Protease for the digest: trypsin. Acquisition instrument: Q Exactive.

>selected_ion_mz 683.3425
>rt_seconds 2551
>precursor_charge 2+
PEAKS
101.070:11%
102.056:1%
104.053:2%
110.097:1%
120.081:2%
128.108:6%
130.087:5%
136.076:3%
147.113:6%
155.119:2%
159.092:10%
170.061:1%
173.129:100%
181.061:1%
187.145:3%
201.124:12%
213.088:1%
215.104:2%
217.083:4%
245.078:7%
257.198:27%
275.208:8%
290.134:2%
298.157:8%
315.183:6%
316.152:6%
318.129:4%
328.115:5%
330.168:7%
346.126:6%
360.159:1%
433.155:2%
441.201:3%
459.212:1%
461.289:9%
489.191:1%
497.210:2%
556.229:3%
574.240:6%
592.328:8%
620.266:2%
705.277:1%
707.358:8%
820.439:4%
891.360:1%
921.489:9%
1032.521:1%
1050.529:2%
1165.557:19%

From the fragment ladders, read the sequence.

Precursor: m/z 683.3425; charge: 2+; neutral mass: 1364.670 Da.

We read the y series from the C-terminus, starting from water plus a proton (19.018):
y1 147.113: +128.095 = K
y2 275.208: +128.095 = K
y3 461.289: +186.081 = W
y4 592.328: +131.039 = M
y5 707.358: +115.030 = D
y6 820.439: +113.081 = L/I
y7 921.489: +101.050 = T
y8 1050.529: +129.040 = E
y9 1165.557: +115.028 = D
The gap from the last y ion to the whole peptide (MH+) is 200.12, which corresponds to possibly L/I + S, or T + V

b ladder from the N-terminus, baseline proton = 1.007:
b2 201.124: +200.117 = possibly L/I + S, or T + V
b3 316.152: +115.028 = D

Sequence with mass gaps: <200.117>DETLDMWKK. I and L are not distinguished.

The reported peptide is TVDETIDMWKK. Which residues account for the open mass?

- TV: calculated 200.116, observed 200.117
Whole peptide: calculated 1364.665 Da, measured 1364.670.

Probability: 0.99
Explained peaks:
ion	m/z
y1	147.11
y2	275.21
y3	461.29
y4	592.33
y5	707.36
y6	820.44
y7	921.49
y8	1050.53
y9	1165.56
b2	201.12
b3	316.15
y1-NH3	130.09
y2-H2O	257.20
y8-H2O	1032.52
a2	173.13
internal VD	215.10
internal DE-CO	217.08
internal DE	245.08
internal MW-CO	290.13
internal WK	315.18
internal MW	318.13
internal DET-H2O	328.12
internal TID	330.17
internal DET	346.13
internal IDM	360.16
internal DMW	433.16
internal DETI	459.21
imm E	102.06
imm M	104.05
imm W	159.09